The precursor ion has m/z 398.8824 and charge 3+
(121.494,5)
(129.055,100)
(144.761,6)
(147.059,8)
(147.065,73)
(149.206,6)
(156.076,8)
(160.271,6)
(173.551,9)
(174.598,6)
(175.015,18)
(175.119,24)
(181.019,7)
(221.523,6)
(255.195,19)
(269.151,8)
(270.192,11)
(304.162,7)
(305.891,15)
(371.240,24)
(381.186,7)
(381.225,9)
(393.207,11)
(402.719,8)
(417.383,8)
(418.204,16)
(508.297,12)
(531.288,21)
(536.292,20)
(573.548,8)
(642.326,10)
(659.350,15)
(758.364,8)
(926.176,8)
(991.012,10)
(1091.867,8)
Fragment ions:
175.119  y1
304.162  y2
418.204  y3
531.288  y4
659.350  y5
270.192  b2
536.292  b4
642.326  y5-17
381.225  b3-18
371.240  a3
508.297  a4
393.207  parent-17^3
Candidates: {"RLEHQLNER": "99%"}
Elemental formula: C49H83N19O16; Calculated monoisotopic mass: 1193.6265 Da; Precursor mass error: -1.0 ppm; Explained intensity: 33%; Precursor neutral mass: 1193.625 Da; Residues the ladder does not order: R1-L2, E3-H4

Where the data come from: Digest: trypsin. Measured on Orbitrap Fusion.